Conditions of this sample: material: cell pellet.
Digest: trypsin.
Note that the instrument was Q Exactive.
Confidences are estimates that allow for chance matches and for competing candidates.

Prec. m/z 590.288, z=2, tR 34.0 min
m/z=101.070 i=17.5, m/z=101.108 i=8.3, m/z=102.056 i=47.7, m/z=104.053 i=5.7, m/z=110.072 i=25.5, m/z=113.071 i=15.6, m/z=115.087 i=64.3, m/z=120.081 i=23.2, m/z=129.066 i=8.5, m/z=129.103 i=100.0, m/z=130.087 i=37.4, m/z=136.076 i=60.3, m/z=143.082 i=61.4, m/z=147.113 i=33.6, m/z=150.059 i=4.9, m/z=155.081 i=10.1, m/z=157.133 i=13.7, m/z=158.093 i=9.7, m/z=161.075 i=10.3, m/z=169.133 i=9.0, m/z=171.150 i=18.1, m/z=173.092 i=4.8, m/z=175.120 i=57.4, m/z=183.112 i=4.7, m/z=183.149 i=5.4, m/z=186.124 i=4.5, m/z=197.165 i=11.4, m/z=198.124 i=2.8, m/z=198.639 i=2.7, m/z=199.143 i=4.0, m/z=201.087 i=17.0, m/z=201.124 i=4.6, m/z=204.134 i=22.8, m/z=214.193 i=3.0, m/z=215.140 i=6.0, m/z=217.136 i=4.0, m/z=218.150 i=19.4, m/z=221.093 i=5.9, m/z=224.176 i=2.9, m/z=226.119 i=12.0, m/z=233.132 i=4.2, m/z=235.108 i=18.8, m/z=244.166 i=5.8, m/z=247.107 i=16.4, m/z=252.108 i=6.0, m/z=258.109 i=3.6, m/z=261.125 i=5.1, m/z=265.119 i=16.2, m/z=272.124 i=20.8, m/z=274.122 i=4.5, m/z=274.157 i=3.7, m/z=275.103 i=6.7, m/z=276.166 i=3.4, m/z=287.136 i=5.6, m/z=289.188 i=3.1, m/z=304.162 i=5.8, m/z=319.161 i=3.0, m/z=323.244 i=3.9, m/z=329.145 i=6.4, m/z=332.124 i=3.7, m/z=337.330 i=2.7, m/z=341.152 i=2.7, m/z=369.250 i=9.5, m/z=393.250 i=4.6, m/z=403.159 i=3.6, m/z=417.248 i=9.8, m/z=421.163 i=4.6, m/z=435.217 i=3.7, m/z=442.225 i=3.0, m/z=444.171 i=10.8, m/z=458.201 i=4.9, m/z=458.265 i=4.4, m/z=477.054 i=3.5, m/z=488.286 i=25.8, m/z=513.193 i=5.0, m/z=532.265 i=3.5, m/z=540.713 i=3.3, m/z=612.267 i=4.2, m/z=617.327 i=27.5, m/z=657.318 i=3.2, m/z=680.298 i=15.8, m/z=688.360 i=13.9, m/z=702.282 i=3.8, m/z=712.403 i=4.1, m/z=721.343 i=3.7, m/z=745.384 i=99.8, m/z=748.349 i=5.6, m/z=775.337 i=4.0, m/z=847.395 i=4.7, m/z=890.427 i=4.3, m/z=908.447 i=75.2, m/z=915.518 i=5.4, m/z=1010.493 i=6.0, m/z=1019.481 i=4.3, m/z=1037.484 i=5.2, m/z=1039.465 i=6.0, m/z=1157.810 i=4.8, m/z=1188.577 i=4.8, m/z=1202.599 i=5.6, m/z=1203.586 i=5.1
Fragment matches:
- y1 +K, 147.113
- y2 +G, 204.134
- y7, 688.360
- y8 +G, 745.384
- y9 +Y, 908.447
- b2 +AE, 201.087
- b3 +A, 272.124
- y1-H2O, 129.103
- y1-NH3, 130.087
- y2-H2O, 186.124
- a2, 173.092
- Imm-K, 101.108
- Imm-E, 102.056
- Imm-Y, 136.076
Top candidate: AEAYGVVGDNGK (near certain)
Modifications: none | Molecular formula: C50H78N14O19 | Monoisotopic mass: 1178.5568 Da | Backbone bonds with an ion: 6 of 11 | From protein: Acetyltransferase (GNAT) family protein (SAMN04487977_102489, A0A1H9D9A1) | Observed mass: 1178.561 Da | Order taken from the database: A1-E2, V6-N10